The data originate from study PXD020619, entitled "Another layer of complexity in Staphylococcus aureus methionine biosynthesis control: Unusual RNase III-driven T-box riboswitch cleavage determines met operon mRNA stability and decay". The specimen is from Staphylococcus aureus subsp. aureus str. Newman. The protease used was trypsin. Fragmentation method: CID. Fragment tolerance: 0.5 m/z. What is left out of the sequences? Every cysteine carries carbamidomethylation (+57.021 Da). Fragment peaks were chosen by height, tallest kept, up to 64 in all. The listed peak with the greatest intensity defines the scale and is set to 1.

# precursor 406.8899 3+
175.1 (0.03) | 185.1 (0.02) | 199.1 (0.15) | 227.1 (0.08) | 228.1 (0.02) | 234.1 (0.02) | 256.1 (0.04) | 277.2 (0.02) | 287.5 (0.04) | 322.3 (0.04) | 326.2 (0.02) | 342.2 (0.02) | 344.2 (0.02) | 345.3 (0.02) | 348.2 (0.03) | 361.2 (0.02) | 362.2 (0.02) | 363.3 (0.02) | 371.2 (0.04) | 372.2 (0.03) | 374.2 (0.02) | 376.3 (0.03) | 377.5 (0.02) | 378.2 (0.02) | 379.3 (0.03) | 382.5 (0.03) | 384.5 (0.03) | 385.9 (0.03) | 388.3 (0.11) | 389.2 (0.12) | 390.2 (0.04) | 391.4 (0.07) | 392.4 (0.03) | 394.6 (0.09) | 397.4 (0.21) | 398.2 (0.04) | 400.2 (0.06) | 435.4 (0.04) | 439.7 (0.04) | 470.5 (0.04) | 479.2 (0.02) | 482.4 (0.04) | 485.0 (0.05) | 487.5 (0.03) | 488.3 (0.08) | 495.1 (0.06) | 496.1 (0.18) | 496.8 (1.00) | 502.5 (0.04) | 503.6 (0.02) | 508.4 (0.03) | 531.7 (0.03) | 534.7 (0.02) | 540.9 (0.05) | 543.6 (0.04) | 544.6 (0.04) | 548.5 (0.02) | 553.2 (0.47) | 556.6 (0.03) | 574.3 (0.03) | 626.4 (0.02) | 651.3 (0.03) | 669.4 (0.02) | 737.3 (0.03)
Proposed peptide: LLNNIHEETK[+8.0142]
Reliability: 0.99
Runners-up: none in contention
PTMs: a heavy SILAC label on K10
Calculated monoisotopic mass: 1217.6496 Da
Precursor error: -1.4 ppm
Share of listed intensity explained: 42%
Protein's organism: Staphylococcus aureus
Order not fixed by the main ion series: N3-I5, H6-E8, T9-K10
Peak labels:
175.1 (0.03) (?) | 185.1 (0.02) (?) | 199.1 (0.15) (a2) | 227.1 (0.08) (b2) | 228.1 (0.02) (?) | 234.1 (0.02) (?) | 256.1 (0.04) (y2) | 277.2 (0.02) (?) | 287.5 (0.04) (?) | 322.3 (0.04) (?) | 326.2 (0.02) (?) | 342.2 (0.02) (?) | 344.2 (0.02) (?) | 345.3 (0.02) (?) | 348.2 (0.03) (?) | 361.2 (0.02) (?) | 362.2 (0.02) (?) | 363.3 (0.02) (?) | 371.2 (0.04) (?) | 372.2 (0.03) (?) | 374.2 (0.02) (?) | 376.3 (0.03) (?) | 377.5 (0.02) (?) | 378.2 (0.02) (?) | 379.3 (0.03) (?) | 382.5 (0.03) (?) | 384.5 (0.03) (?) | 385.9 (0.03) (?) | 388.3 (0.11) (?) | 389.2 (0.12) (?) | 390.2 (0.04) (?) | 391.4 (0.07) (?) | 392.4 (0.03) (?) | 394.6 (0.09) (?) | 397.4 (0.21) (?) | 398.2 (0.04) (?) | 400.2 (0.06) (?) | 435.4 (0.04) (?) | 439.7 (0.04) (?) | 470.5 (0.04) (?) | 479.2 (0.02) (?) | 482.4 (0.04) (?) | 485.0 (0.05) (?) | 487.5 (0.03) (?) | 488.3 (0.08) (?) | 495.1 (0.06) (?) | 496.1 (0.18) (?) | 496.8 (1.00) (y8++) | 502.5 (0.04) (?) | 503.6 (0.02) (?) | 508.4 (0.03) (?) | 531.7 (0.03) (?) | 534.7 (0.02) (?) | 540.9 (0.05) (?) | 543.6 (0.04) (?) | 544.6 (0.04) (?) | 548.5 (0.02) (?) | 553.2 (0.47) (y9++) | 556.6 (0.03) (?) | 574.3 (0.03) (?) | 626.4 (0.02) (?) | 651.3 (0.03) (y5) | 669.4 (0.02) (?) | 737.3 (0.03) (?)